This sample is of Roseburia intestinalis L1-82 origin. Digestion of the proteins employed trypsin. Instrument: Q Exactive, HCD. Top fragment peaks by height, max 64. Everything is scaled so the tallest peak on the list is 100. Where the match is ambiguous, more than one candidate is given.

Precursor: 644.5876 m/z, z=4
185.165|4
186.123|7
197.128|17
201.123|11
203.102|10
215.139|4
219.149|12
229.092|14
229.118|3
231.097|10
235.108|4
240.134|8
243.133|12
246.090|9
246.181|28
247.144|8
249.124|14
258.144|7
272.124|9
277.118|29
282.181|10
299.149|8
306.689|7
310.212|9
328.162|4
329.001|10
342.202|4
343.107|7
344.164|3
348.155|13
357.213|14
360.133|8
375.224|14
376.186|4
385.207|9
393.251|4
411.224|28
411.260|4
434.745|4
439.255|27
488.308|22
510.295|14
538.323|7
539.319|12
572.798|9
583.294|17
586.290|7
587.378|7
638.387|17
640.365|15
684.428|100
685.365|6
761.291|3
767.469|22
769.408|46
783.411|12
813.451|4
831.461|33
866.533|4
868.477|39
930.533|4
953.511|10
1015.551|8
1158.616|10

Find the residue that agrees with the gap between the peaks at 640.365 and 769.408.
The interval measures 129.043 and matches glutamate (E), residue mass 129.043.

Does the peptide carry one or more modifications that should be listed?
Yes, modified as follows: oxidation on M17.

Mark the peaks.
mz,ion
246.181,y2
375.224,y3
488.308,y4
587.378,y5
684.428,y6
831.461,y7
930.533,y8
1158.616,y10
231.097,b2
640.365,b6
769.408,b7
385.207,b7++
868.477,b8
434.745,b8++
1015.551,b9
572.798,b10++
357.213,y3-H2O
767.469,y7-CH4SO
813.451,y7-H2O
866.533,y8-CH4SO
203.102,a2
197.128,internal-PV
201.123,internal-EV-CO
215.139,internal-LE-CO
219.149,internal-VF-CO
229.092,internal-NN
229.118,internal-EV
240.134,internal-EK-H2O
243.133,internal-LE
246.090,internal-MN
247.144,internal-VF
249.124,internal-FE-CO
258.144,internal-EK
272.124,internal-EAA
277.118,internal-FE
282.181,internal-PAL
310.212,internal-PVL
328.162,internal-NNV
342.202,internal-LEV
344.164,internal-VM[Oxidation]P
348.155,internal-FEA
360.133,internal-MNN
376.186,internal-EVF
411.224,internal-PALE
439.255,internal-PVLE
510.295,internal-PALEV
538.323,internal-PVLEV

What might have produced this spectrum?
TEKPALEVFEAAMNNVM[Oxidation]PVLEVK
Estimated confidence: high, 99%
Competing matches: none

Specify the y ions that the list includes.
y2, y3, y4, y5, y6, y7, y8 and y10.

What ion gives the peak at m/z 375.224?
m/z 375.224 is identified as y3, representing the last 3 residues (EVK), charge 1+.

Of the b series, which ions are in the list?
b2, b6, b7, b8, b9 and b10.

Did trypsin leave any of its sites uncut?
Missed sites: 0.